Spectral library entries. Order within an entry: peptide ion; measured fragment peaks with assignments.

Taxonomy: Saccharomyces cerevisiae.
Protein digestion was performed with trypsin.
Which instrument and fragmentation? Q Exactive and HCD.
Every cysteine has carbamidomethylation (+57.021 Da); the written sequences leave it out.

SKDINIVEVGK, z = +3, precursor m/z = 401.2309
120.08(28) 129.10(83)[y1-H2O] 130.09(28)[y1-NH3] 136.08(37) 141.10(9) 147.11(39)[y1] 169.10(5) 173.13(5)
175.12(20) 183.11(19) 185.16(9) 186.12(35)[y2-H2O] 187.11(10)[y2-NH3] 199.11(9)[b2-NH3] 200.14(4) 201.12(42)[int. DI-CO]
204.13(100)[y2] 208.63(10) 211.11(9) 216.13(15)[b2] 229.12(32)[int. DI] 244.16(13) 272.17(17) 300.88(22)
303.20(55)[y3] 307.08(21) 308.09(5) 313.15(14)[b3-H2O] 313.68(21) 316.09(21) 318.85(16) 318.89(5)
321.08(20) 331.16(20)[b3] 331.89(16) 336.87(17) 340.70(9) 341.15(5) 343.16(12)[int. DIN] 363.21(4)
363.62(69) 367.13(5) 376.53(4) 381.20(4) 385.21(9)[int. VEVG] 386.20(16) 414.23(60)[y4-H2O] 416.25(5)[a4]
426.23(9)[b4-H2O] 428.18(9) 432.24(71)[y4] 444.24(16)[b4] 454.23(9) 482.22(10) 513.27(5) 523.25(9)
531.31(57)[y5] 541.26(38)[b5-NH3] 558.29(39)[b5] 575.31(5) 586.39(9) 644.40(10)[y6] 654.34(5)[b6-NH3] 671.37(23)[b6]
Match confidence: 0.99